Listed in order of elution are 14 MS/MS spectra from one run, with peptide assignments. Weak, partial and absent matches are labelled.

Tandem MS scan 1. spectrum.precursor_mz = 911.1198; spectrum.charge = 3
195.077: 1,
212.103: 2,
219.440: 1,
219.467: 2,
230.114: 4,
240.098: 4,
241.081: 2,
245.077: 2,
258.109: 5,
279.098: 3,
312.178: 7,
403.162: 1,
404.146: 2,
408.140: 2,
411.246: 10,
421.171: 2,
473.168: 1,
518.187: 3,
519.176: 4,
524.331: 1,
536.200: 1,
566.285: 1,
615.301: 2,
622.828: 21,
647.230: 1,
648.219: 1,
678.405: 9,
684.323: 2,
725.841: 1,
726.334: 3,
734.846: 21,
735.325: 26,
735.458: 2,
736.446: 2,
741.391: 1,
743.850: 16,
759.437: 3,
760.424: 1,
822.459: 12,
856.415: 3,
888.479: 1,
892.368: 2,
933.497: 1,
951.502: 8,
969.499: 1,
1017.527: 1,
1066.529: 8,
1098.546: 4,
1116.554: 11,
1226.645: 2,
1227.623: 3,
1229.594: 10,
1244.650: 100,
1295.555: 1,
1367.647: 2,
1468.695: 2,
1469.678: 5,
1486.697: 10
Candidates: unknown

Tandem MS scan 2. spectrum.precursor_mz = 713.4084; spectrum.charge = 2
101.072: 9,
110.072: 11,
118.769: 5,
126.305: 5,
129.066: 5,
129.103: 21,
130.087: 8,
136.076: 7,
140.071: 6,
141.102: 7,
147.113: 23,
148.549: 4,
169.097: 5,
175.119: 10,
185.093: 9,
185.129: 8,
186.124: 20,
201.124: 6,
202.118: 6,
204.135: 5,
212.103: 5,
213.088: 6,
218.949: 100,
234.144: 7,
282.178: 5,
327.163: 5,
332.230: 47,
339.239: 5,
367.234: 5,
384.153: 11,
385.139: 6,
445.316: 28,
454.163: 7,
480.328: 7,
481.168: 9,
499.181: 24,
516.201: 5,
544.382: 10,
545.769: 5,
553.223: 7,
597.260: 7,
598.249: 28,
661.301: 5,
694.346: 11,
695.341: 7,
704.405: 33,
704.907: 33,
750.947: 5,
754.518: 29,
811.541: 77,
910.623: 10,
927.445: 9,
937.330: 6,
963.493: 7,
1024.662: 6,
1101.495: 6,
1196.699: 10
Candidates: {"QTGDNVGPIVIK[Carbamidomethyl]K": "75%"}
What each peak is: 101.072 a1, 129.103 y1-H2O, 130.087 y1-NH3, 147.113 y1, 202.118 a2, 212.103 b2-H2O, 213.088 b2-NH3, 332.230 y2, 367.234 VGPI internal, 384.153 b4-H2O, 385.139 b4-NH3, 445.316 y3, 499.181 b5-NH3, 516.201 b5, 544.382 y4, 597.260 b6-H2O, 598.249 b6-NH3, 704.405 prec-H2O^2, 704.907 prec-H2O^2 M+1, 754.518 y6, 811.541 y7, 963.493 b10-H2O, 1024.662 y9, 1196.699 y11

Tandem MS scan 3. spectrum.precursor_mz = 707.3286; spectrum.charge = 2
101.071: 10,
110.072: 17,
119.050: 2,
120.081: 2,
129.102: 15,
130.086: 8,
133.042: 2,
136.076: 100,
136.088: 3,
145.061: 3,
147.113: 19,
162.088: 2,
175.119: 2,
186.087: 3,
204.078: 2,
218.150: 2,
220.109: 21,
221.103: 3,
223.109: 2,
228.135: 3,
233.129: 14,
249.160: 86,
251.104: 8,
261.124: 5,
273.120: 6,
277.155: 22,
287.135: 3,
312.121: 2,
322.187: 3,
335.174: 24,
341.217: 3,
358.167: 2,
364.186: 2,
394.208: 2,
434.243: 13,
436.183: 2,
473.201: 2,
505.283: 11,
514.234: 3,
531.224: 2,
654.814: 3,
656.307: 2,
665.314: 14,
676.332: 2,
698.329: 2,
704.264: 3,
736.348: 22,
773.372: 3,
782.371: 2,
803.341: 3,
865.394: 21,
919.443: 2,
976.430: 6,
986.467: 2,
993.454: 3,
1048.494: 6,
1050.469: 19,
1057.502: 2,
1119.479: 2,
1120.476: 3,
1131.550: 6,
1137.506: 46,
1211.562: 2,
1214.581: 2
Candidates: {"LYSGQEAC[Carbamidomethyl]AVGMK": "99%"}
Molecular formula: C59H96N16O20S2
Explained intensity: 79%
Order taken from the database: L1-Y2, G11-M12
What each peak is: 101.071 imm(Q), 129.102 y1-H2O, 130.086 y1-NH3, 133.042 imm(C(cam)), 136.076 imm(Y), 145.061 SG internal, 147.113 y1, 186.087 GQ internal, 223.109 YS-CO internal, 228.135 AVG internal, 249.160 a2, 251.104 YS internal, 261.124 y2-NH3, 273.120 SGQ internal, 277.155 b2, 335.174 y3, 364.186 b3, 434.243 y4, 436.183 YSGQ internal, 505.283 y5, 665.314 y6, 698.329 prec-H2O^2, 736.348 y7, 865.394 y8, 976.430 y9-NH3, 993.454 y9, 1050.469 y10, 1119.479 b11-NH3, 1120.476 y11-NH3, 1137.506 y11

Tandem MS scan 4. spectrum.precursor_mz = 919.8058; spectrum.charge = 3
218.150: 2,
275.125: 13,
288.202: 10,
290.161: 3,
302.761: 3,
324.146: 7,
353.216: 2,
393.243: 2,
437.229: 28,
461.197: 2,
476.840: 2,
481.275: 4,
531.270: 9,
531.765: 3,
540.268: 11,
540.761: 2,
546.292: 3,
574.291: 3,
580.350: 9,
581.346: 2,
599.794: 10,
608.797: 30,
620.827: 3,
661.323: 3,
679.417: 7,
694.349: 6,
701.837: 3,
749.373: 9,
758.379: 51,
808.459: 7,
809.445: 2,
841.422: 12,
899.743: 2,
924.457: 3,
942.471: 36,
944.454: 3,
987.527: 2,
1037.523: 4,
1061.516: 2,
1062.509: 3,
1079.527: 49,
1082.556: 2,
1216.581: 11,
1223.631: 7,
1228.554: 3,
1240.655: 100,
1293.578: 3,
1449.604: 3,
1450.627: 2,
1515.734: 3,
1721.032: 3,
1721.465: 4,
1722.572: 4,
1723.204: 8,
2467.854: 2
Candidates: none found

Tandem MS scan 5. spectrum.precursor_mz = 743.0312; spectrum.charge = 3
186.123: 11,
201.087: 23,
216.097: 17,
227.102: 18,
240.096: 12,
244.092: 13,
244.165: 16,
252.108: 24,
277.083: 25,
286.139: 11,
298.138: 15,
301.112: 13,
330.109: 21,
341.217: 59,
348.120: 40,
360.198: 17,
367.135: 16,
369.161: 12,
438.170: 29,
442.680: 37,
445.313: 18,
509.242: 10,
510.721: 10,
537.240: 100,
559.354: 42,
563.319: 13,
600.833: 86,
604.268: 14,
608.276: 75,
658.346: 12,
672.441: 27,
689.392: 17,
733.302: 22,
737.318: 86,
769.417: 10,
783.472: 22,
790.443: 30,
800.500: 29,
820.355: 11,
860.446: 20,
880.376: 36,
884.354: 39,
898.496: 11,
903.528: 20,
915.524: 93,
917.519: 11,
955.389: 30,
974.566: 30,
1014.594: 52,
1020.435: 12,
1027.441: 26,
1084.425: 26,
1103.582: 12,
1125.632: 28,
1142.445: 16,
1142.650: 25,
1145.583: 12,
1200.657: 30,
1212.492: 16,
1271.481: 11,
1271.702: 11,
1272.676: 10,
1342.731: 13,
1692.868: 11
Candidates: {"HNDAVAEM[Oxidation]AEQVDQLNK[Carboxymethyl]LK": "60%", "HNDAVAEM[Oxidation]AEQVDQLNKLK[Carboxymethyl]": "10%"}
What each peak is (top candidate): 252.108 b2, 286.139 DAV internal, 301.112 NDA internal, 330.109 AEM[Oxidation]-H2O internal, 348.120 AEM[Oxidation] internal, 367.135 b3, 369.161 b7^2, 438.170 b4, 442.680 b8^2, 509.242 a5, 537.240 b5, 563.319 y9-H2O^2, 608.276 b6, 737.318 b7, 820.355 b8-CH4SO, 884.354 b8, 898.496 y7-H2O, 955.389 b9, 1020.435 b10-CH4SO, 1084.425 b10, 1212.492 b11, 1272.676 y10

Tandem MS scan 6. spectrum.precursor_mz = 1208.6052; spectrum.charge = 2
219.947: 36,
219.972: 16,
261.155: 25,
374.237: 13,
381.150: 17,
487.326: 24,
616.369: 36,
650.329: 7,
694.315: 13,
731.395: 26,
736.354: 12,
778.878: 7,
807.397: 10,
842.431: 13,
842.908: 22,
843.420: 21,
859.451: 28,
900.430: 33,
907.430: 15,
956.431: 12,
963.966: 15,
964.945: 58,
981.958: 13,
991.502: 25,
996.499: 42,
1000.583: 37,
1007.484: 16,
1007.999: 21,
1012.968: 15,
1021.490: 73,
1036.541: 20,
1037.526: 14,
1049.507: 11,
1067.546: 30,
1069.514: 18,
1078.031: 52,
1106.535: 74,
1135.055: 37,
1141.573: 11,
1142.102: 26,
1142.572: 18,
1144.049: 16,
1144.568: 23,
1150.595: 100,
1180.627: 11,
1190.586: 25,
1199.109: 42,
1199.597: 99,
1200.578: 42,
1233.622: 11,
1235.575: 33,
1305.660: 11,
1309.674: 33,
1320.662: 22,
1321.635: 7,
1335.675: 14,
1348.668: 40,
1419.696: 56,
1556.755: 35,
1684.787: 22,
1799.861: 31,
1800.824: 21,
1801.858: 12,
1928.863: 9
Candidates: {"DHQIRNLNDEIAHQDELINK isolated at M+1": "99%"}
Molecular formula: C101H163N33O36
Explained intensity: 71%
Order taken from the database: H2-Q3, I4-R5, N6-N8
What each peak is: 261.155 y2, 374.237 y3, 381.150 b3, 487.326 y4, 616.369 y5, 650.329 b5, 731.395 y6, 778.878 b13^2, 842.431 y7-NH3, 842.908 b14^2, 859.451 y7, 900.430 b15^2, 956.431 b16-NH3^2, 964.945 b16^2, 991.502 b8, 996.499 y8, 1012.968 b17-NH3^2, 1021.490 b17^2, 1067.546 y9, 1069.514 b18-NH3^2, 1078.031 b18^2, 1106.535 b9, 1135.055 b19^2, 1141.573 y19-H2O^2, 1150.595 y19^2, 1180.627 y10, 1199.109 prec-H2O^2, 1199.597 prec-NH3^2, 1235.575 b10, 1309.674 y11, 1320.662 a11, 1348.668 b11, 1419.696 b12, 1556.755 b13, 1684.787 b14, 1799.861 b15, 1928.863 b16

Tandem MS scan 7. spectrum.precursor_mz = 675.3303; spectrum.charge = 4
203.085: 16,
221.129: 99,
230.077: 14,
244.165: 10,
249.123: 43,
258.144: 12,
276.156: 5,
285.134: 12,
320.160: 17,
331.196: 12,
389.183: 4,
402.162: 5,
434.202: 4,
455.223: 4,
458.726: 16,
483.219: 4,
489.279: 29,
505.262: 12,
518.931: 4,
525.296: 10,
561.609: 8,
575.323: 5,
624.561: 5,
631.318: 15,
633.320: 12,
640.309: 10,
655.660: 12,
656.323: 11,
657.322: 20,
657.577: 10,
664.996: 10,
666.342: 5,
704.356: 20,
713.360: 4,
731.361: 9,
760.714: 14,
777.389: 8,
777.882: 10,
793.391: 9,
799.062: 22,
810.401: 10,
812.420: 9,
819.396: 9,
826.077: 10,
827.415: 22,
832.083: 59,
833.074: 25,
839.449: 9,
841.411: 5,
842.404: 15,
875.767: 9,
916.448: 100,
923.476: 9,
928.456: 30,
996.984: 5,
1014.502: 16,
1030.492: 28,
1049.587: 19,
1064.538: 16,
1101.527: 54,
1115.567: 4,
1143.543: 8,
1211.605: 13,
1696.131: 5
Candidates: {"AMVDAARLADELRAEQDHAQTQEK isolated at M+2": "90%", "AMVDAARLADELRAEQ[Deamidated]DHAQTQEK isolated at M+1": "10%"}
Molecular formula: C110H182N36O41S
Explained intensity: 27%
Order taken from the database: R7-D10, L12-D17, T21-Q22, E23-K24
What each peak is (top candidate): 203.085 b2, 258.144 y2-H2O, 276.156 y2, 505.262 y4, 561.609 y14^3, 633.320 y5, 664.996 b18^3, 704.356 y6, 713.360 y18^3, 731.361 b20^3, 760.714 y20^3, 777.389 y13^2, 799.062 y21^3, 832.083 y22^3, 841.411 y7, 875.767 y23^3, 928.456 b17^2, 996.984 b18^2, 1014.502 b10, 1143.543 b11

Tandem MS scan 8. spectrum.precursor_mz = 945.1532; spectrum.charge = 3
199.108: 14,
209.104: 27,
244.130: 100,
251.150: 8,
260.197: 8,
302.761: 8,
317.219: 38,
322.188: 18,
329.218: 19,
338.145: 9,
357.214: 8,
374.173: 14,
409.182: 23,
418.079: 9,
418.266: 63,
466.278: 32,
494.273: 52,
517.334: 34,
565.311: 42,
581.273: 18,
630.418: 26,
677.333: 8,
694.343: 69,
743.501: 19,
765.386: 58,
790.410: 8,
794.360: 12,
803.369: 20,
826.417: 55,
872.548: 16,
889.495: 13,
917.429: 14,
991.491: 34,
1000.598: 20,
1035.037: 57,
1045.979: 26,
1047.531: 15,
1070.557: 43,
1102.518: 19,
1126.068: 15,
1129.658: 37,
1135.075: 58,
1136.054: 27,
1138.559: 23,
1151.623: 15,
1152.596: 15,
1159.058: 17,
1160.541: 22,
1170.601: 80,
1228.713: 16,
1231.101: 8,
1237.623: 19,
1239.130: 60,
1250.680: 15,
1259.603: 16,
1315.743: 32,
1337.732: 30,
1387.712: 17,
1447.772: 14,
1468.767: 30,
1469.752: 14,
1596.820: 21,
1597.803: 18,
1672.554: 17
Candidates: {"TAAIHAEAPEFVQMSVEQEILVTGIK, carrying a sodium ion in place of a proton (+21.982 Da) at an undetermined site": "90%"}
What each peak is: 209.104 HA internal, 244.130 b3, 251.150 IH internal, 260.197 y2, 317.219 y3, 322.188 AIH internal, 329.218 a4, 338.145 HAE internal, 357.214 b4, 374.173 PEF internal, 409.182 HAEA internal, 418.266 y4, 466.278 a5, 494.273 b5, 517.334 y5, 565.311 b6, 630.418 y6, 694.343 b7, 743.501 y7, 765.386 b8, 790.410 y14-NH3^2, 872.548 y8, 917.429 b17^2, 991.491 b10, 1000.598 y9, 1035.037 y18^2, 1045.979 b19^2, 1070.557 y19^2, 1102.518 b20^2, 1126.068 y20-H2O^2, 1135.075 y20^2, 1138.559 b11, 1151.623 y10, 1159.058 b21^2, 1170.601 y21^2, 1237.623 b12, 1239.130 y22^2, 1250.680 y11, 1337.732 y12, 1468.767 y13, 1596.820 y14

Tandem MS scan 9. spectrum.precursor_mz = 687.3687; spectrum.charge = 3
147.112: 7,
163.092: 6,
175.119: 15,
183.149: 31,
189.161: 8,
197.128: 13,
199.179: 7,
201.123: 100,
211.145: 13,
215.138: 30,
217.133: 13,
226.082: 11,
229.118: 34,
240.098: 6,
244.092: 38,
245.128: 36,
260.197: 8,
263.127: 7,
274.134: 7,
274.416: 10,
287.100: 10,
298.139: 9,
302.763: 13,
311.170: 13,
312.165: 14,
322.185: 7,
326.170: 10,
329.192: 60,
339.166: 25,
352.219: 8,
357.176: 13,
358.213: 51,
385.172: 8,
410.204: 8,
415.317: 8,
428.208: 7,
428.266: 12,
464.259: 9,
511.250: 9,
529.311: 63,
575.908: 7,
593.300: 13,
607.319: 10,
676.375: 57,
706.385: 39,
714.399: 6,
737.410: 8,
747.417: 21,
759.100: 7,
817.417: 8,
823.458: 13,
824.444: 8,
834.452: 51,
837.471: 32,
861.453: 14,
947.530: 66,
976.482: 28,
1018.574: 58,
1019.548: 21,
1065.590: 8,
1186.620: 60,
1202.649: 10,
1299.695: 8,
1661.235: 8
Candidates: {"DISSPFILPIDNAFTVPGR isolated at M+1": "99%"}
Molecular formula: C95H147N23O28
Explained intensity: 44%
Order taken from the database: D1-I2, S3-I7, P9-I10, P17-G18
What each peak is: 175.119 y1, 201.123 a2, 229.118 b2, 298.139 b3-H2O, 312.165 y3-NH3, 326.170 PID internal, 329.192 y3, 358.213 PFI internal, 385.172 b4-H2O, 428.266 y4, 511.250 PIDNA internal, 529.311 y5, 676.375 y6, 747.417 y7, 861.453 y8, 976.482 y9, 1065.590 b10-H2O, 1186.620 y11, 1299.695 y12

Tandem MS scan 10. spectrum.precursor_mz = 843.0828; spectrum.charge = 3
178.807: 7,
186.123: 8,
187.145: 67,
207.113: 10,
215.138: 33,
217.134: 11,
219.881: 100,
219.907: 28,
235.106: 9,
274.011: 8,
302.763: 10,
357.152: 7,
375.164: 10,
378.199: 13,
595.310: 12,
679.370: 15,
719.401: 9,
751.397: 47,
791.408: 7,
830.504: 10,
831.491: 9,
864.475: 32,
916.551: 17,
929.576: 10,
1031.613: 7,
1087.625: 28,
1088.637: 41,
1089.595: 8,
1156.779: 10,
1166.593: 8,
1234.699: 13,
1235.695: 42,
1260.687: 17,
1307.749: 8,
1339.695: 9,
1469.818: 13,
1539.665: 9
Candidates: {"STWFSEVQM[Oxidation]GPPDAILGVTEAFK isolated at M+1": "90%"}
Molecular formula: C115H172N26O36S
Explained intensity: 20%
Order taken from the database: S1-W3, F4-G10, P12-I15, G17-V18, T19-K23
What each peak is: 357.152 b3-H2O, 375.164 b3, 595.310 y5, 679.370 y13^2, 751.397 y7, 864.475 y8, 1260.687 y12

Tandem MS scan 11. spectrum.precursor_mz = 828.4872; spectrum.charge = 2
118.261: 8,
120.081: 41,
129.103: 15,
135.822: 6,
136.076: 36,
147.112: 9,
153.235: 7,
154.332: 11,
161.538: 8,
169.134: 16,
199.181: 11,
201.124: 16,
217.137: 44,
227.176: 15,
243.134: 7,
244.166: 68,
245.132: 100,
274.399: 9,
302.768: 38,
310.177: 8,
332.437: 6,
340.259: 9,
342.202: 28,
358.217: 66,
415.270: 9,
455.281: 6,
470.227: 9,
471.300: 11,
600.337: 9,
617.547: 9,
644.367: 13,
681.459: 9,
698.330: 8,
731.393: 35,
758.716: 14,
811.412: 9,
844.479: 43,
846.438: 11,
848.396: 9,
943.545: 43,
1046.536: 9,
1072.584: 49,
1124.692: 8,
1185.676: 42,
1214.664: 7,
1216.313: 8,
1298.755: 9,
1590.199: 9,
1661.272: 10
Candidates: {"LMLLLEVISGETLPK": "99%"}
Molecular formula: C76H134N16O22S
Explained intensity: 64%
Order taken from the database: L1-M2, G10-L13
What each peak is: 129.103 y1-H2O, 147.112 y1, 199.181 LL-CO internal, 201.124 IS internal, 217.137 a2, 227.176 LL internal, 243.134 LE internal, 244.166 y2, 245.132 b2, 340.259 LLL internal, 342.202 LEV internal, 358.217 b3, 471.300 b4, 644.367 y6, 731.393 y7, 844.479 y8, 943.545 y9, 1072.584 y10, 1185.676 y11, 1298.755 y12

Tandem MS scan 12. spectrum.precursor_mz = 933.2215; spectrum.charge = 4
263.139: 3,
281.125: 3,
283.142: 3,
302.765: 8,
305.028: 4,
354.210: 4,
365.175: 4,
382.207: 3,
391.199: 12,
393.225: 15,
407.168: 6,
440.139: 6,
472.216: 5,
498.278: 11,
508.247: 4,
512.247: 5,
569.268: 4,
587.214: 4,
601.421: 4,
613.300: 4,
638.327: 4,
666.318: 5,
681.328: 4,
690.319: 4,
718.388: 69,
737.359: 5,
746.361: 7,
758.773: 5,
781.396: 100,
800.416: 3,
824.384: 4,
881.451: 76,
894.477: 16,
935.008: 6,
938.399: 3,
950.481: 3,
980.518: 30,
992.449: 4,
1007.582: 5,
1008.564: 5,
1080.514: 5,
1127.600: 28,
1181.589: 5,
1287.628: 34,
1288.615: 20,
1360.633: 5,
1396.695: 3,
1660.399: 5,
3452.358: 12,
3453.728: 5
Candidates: {"GNPLFSVYDQMNPVVTVQQNFDNLLIPADHVSR isolated at M+2": "50%"}
What each peak is: 354.210 a4, 365.175 b4-NH3, 382.207 b4, 391.199 y7^2, 498.278 y4, 512.247 b5-NH3, 613.300 y5, 781.396 y7, 894.477 y8

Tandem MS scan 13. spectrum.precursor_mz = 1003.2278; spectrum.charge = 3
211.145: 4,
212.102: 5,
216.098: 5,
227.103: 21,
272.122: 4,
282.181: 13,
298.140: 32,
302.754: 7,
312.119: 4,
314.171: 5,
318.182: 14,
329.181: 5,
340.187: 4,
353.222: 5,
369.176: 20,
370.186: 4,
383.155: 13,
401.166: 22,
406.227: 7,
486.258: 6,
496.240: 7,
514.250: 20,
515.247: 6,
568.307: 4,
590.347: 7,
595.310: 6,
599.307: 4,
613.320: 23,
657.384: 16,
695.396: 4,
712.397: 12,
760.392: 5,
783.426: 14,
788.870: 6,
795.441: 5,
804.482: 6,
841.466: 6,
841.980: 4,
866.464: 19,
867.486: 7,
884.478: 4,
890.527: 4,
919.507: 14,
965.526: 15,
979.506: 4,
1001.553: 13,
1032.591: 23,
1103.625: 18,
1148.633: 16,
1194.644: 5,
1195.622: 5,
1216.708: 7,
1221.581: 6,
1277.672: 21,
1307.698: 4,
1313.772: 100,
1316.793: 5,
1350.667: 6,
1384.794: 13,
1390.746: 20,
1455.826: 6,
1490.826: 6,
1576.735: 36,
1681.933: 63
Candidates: {"EAEAIVVATVQTLPEAAPLAIDTILASATK isolated at M+1": "98%"}
Molecular formula: C134H228N32O45
Explained intensity: 72%
Order taken from the database: E1-A4, V10-L13, P14-E15, T23-I24, L25-A26, S27-K30
What each peak is: 211.145 LP internal, 227.103 PE internal, 272.122 AEA internal, 282.181 APL internal, 298.140 PEA internal, 312.119 b3-H2O, 314.171 EAI internal, 329.181 TVQ internal, 340.187 LPE internal, 369.176 PEAA internal, 383.155 b4-H2O, 401.166 b4, 406.227 y4, 486.258 a5, 496.240 b5-H2O, 514.250 b5, 590.347 y6, 595.310 b6-H2O, 613.320 b6, 657.384 y13^2, 712.397 b7, 783.426 b8, 804.482 y8, 841.466 y17^2, 866.464 b9-H2O, 884.478 b9, 919.507 y9, 965.526 b10-H2O, 1032.591 y10, 1103.625 y11, 1194.644 b12-H2O, 1195.622 b12-NH3, 1216.708 y12, 1307.698 b13-H2O, 1313.772 y13, 1384.794 y14, 1455.826 y15, 1681.933 y17

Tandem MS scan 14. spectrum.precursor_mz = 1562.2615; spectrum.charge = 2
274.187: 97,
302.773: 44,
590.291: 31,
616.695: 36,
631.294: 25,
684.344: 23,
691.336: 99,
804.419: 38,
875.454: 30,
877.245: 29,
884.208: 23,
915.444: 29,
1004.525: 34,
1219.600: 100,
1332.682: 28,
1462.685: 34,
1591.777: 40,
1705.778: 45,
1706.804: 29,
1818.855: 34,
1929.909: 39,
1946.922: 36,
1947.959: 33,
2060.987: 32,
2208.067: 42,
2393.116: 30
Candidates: {"DVSSELVNAFLQ[Deamidated]LDEEISQEALTSNDVR isolated at M+1": "50%", "DVSSELVNAFLQLDEEISQEALTSNDVR isolated at M+2": "35%"}
What each peak is (top candidate): 274.187 y2, 590.291 y5, 631.294 b6, 691.336 y6, 804.419 y7, 875.454 y8, 915.444 b9, 1219.600 y11, 1332.682 y12, 1705.778 y15, 1818.855 y16, 1929.909 y17-H2O, 2060.987 y18, 2208.067 y19, 2393.116 y21

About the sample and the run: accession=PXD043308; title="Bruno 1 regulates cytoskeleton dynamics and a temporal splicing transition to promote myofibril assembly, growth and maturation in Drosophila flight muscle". The specimen is from Drosophila melanogaster. Recorded for this sample: material: flight muscle. Digestion of the proteins employed trypsin. Fragmentation: HCD; instrument: Q Exactive HF.